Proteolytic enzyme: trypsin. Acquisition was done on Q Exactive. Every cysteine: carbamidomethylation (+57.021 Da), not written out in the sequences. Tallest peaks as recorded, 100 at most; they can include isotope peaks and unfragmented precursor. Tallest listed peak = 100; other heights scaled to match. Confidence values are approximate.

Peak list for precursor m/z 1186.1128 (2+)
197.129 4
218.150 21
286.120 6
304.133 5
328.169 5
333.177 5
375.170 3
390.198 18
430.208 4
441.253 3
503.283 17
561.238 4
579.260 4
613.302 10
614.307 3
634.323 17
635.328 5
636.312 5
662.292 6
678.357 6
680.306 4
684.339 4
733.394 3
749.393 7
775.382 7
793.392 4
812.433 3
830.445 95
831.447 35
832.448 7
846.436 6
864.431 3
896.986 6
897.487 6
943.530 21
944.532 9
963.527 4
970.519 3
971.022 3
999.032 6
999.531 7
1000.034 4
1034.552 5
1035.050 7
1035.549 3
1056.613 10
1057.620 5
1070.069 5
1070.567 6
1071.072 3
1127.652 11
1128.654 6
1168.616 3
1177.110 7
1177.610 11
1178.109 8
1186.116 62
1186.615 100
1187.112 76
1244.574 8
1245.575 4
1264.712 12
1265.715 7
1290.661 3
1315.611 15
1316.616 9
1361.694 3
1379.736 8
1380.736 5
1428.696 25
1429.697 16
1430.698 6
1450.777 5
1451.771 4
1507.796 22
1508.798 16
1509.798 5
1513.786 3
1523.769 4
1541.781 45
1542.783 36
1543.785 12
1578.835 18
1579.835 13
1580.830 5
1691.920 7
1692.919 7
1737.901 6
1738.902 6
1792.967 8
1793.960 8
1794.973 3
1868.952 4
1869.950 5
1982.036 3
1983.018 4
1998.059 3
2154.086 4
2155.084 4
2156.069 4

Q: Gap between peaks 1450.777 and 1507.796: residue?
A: The gap comes to 57.019. The residue that fits is glycine (G), residue mass 57.021.

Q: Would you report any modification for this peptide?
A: No, nothing to report.

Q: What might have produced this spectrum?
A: {"MTAAGFTLAGADHAIIPVMLGDAK": "99%"}

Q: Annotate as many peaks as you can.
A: 218.150 [y_2]; 333.177 [y_3]; 390.198 [y_4]; 503.283 [y_5]; 634.323 [y_6]; 733.394 [y_7]; 830.445 [y_8]; 943.530 [y_9]; 1056.613 [y_10]; 1127.652 [y_11]; 1264.712 [y_12]; 1379.736 [y_13]; 1450.777 [y_14]; 1507.796 [y_15]; 1578.835 [y_16]; 1691.920 [y_17]; 1792.967 [y_18]; 896.986 [y_18++]; 970.519 [y_19++]; 999.032 [y_20++]; 1034.552 [y_21++]; 1070.069 [y_22++]; 304.133 [b_3]; 375.170 [b_4]; 579.260 [b_6]; 680.306 [b_7]; 793.392 [b_8]; 864.431 [b_9]; 1244.574 [b_13]; 1315.611 [b_14]; 1428.696 [b_15]; 1541.781 [b_16]; 1737.901 [b_18]; 1868.952 [b_19]; 1982.036 [b_20]; 2154.086 [b_22]; 812.433 [y_8-H2O]; 286.120 [b_3-H2O]; 662.292 [b_7-H2O]; 775.382 [b_8-H2O]; 1523.769 [b_16-H2O]; 1513.786 [a_16]; 1177.110 [parent-H2O++]; 1186.116 [parent++]; 197.129 [int(PV)]; 328.169 [int(PVM)]; 441.253 [int(IPVM)]; 613.302 [int(PVMLGD)]; 614.307 [int(PVMLGD) 13C]; 635.328 [y_6 13C]; 831.447 [y_8 13C]; 832.448 [y_8 13C2]; 897.487 [y_18++ 13C]; 944.532 [y_9 13C]; 971.022 [y_19++ 13C]; 999.531 [y_20++ 13C]; 1000.034 [y_20++ 13C2]; 1035.050 [y_21++ 13C]; 1035.549 [y_21++ 13C2]; 1057.620 [y_10 13C]; 1070.567 [y_22++ 13C]; 1071.072 [y_22++ 13C2]; 1128.654 [y_11 13C]; 1177.610 [parent-H2O++ 13C]; 1178.109 [parent-H2O++ 13C2]; 1186.615 [parent++ 13C]; 1187.112 [parent++ 13C2]; 1245.575 [b_13 13C]; 1265.715 [y_12 13C]; 1316.616 [b_14 13C]; 1380.736 [y_13 13C]; 1429.697 [b_15 13C]; 1430.698 [b_15 13C2]; 1451.771 [y_14 13C]; 1508.798 [y_15 13C]; 1509.798 [y_15 13C2]; 1542.783 [b_16 13C]; 1543.785 [b_16 13C2]; 1579.835 [y_16 13C]; 1580.830 [y_16 13C2]; 1692.919 [y_17 13C]; 1738.902 [b_18 13C]; 1793.960 [y_18 13C]; 1794.973 [y_18 13C2]; 1869.950 [b_19 13C]; 1983.018 [b_20 13C]; 2155.084 [b_22 13C]; 2156.069 [b_22 13C2]

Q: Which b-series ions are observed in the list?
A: b3, b4, b6, b7, b8, b9, b13, b14, b15, b16, b18, b19, b20 and b22.

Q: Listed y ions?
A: y2, y3, y4, y5, y6, y7, y8, y9, y10, y11, y12, y13, y14, y15, y16, y17, y18, y19, y20, y21 and y22.

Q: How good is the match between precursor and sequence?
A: The deviation from the calculated m/z of 1186.1111 is +1.5 ppm.

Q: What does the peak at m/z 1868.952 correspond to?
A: mz=1868.952; ion=b_19; description=the first 19 residues (MTAAGFTLAGADHAIIPVM), charge 1+